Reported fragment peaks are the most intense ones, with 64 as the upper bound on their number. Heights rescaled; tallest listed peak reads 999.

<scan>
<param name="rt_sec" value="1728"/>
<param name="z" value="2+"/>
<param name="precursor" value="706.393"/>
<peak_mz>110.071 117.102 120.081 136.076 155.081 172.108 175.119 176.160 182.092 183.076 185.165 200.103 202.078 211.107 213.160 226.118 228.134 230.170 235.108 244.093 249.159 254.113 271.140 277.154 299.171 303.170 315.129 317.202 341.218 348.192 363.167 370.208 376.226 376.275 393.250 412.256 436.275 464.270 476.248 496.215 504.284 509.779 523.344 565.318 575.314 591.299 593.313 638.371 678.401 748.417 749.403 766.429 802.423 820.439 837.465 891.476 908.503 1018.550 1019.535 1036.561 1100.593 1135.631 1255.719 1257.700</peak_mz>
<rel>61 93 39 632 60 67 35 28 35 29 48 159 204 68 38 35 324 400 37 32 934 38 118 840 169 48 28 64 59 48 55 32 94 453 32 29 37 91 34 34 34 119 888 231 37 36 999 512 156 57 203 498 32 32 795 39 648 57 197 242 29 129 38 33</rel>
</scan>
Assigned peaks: 376.275 y1 +K(tmt) | 523.344 y2 +F | 638.371 y3 +D | 766.429 y4 +Q | 837.465 y5 +A | 908.503 y6 +A | 1036.561 y7 +Q | 1135.631 y8 +V | 277.154 b2 +YL | 376.226 b3 +V | 504.284 b4 +Q | 575.314 b5 +A | 748.417 y4-H2O | 749.403 y4-NH3 | 820.439 y5-NH3 | 891.476 y6-NH3 | 1018.550 y7-H2O | 1019.535 y7-NH3 | 509.779 y7-H2O++ | 249.159 a2 | 172.108 internal QA-CO | 185.165 internal LV-CO | 200.103 internal QA | 213.160 internal LV | 228.134 internal VQ | 244.093 internal QD | 271.140 internal QAA | 299.171 internal VQA | 315.129 internal AQD | 341.218 internal LVQ | 370.208 internal VQAA | 412.256 internal LVQA | 120.081 imm. F | 136.076 imm. Y | 230.170 whole tag
First choice: YLVQAAQDFK(tmt)
How sure: secure, 99%
Other contenders: nothing close
Modifications: a TMT 6/10/11-plex tag on K10
Formula: C63[13C]4H103N14[15N]O18
Explained intensity: 77%
Bond coverage: 8 of 9
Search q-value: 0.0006
From protein: Uncharacterized protein (EU348_13485, A0A411DPA4)
Order not shown by the fragments: Y1-L2

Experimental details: Sample: Chryseobacterium sp. P567. Experimental condition: strain: WX1; material: cells; time: 24 h; medium: doxycycline degradation medium. Proteins were digested with trypsin. Mass spectrometer Orbitrap Exploris 480, fragmentation HCD.